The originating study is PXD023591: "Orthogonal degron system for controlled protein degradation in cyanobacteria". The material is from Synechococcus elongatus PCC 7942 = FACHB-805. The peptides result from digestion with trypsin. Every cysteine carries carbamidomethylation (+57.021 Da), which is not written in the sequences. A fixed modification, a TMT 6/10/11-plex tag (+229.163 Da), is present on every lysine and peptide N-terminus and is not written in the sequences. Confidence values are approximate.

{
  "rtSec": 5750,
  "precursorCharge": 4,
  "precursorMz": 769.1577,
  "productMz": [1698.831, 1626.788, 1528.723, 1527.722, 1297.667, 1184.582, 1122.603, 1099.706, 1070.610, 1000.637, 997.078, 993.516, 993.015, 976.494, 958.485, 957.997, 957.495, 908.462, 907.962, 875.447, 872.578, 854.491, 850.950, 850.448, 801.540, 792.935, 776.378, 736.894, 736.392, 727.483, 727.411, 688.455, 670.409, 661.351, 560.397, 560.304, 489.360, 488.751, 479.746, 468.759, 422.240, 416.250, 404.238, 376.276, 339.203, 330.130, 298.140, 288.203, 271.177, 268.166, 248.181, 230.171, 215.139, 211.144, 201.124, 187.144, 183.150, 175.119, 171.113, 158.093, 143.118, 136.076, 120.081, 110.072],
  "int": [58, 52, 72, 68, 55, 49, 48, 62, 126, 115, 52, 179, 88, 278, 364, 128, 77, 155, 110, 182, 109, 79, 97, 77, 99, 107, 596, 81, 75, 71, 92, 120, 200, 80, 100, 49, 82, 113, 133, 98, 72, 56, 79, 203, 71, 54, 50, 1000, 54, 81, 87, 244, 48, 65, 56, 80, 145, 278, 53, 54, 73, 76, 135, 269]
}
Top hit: WSGTDVTIAVDDLANFAQGRPVGADLR, 99%
Mods: only the fixed ones | Precursor mass error: +6.0 ppm | Bond coverage: 15 of 26 | From protein: DUF1400 domain-containing protein (Synpcc7942_0391, Q31R96) | Position in protein: 38-64 | Organism: Synechococcus elongatus | Observed mass: 3072.602 Da | Order not fixed by the main ion series: S2-G3, A14-R20, P21-D25
Peak assignments: 120.081 (immonium F), 143.118 (int. AV-CO), 158.093 (y1-NH3), 171.113 (int. AV), 175.119 (y1), 187.144 (int. TI-CO), 201.124 (int. VT), 215.139 (int. TI), 230.171 (cleaved tag), 271.177 (y2-NH3), 288.203 (y2), 330.130 (int. VDD), 416.250 (b1), 560.304 (b3), 661.351 (b4), 727.411 (y7), 736.392 (y14++), 736.894 (y14++ M+1), 776.378 (b5), 792.935 (y15++), 850.448 (y16++), 850.950 (y16++ M+1), 875.447 (b6), 907.962 (y17++), 908.462 (y17++ M+1), 957.495 (y18++), 957.997 (y18++ M+1), 958.485 (b7-H2O), 976.494 (b7), 993.015 (y19++), 993.516 (y19++ M+1), 1122.603 (y11-NH3)